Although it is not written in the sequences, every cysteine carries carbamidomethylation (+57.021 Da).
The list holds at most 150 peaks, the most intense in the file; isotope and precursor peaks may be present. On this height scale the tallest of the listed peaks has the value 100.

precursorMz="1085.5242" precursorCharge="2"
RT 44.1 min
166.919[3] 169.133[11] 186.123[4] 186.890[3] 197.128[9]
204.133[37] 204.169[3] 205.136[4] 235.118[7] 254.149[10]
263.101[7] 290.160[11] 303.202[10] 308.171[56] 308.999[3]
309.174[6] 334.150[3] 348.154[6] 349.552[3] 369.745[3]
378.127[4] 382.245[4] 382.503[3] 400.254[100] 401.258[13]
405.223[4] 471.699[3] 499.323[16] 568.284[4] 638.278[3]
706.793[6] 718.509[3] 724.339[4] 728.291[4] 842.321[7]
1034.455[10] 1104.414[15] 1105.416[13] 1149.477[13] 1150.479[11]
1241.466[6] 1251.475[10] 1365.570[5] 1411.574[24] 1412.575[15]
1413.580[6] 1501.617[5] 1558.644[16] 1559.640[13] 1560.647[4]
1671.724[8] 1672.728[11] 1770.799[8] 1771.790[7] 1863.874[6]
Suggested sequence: VAHPYSSYEDFDFIVPVGK
Match confidence: 99%
Mods: none | Precursor error: -3.7 ppm | Backbone bonds with an ion: 11 of 18 | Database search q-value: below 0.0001 | From protein: NADH-quinone oxidoreductase subunit D (nuoD, A5FKI7) | Organism: Flavobacterium johnsoniae | Measured neutral mass: 2169.034 Da
Fragment annotation: 204.13 (y2), 303.20 (y3), 400.25 (y4), 499.32 (y5), 308.17 (b3), 405.22 (b4), 568.28 (b5), 1034.46 (b9), 1149.48 (b10), 1411.57 (b12), 1558.64 (b13), 1671.72 (b14), 1770.80 (b15), 186.12 (y2-H2O), 382.25 (y4-H2O), 290.16 (b3-H2O), 724.34 (b7-H2O), 169.13 (int VP-CO), 197.13 (int VP), 235.12 (int HP), 254.15 (int PVG), 263.10 (int DF), 348.15 (int PYS), 378.13 (int DFD), 205.14 (y2 13C), 309.17 (b3 13C), 401.26 (y4 13C), 1150.48 (b10 13C), 1412.58 (b12 13C), 1413.58 (b12 13C2), 1559.64 (b13 13C), 1560.65 (b13 13C2), 1672.73 (b14 13C), 1771.79 (b15 13C)

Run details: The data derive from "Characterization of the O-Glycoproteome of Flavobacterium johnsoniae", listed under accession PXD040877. Organism(s): Flavobacterium johnsoniae UW101. Conditions of this sample: strain: UW101; extract: SDS-PAGE gel bands, trypsin digest. Digest: trypsin. MS instrument: Orbitrap Fusion Lumos.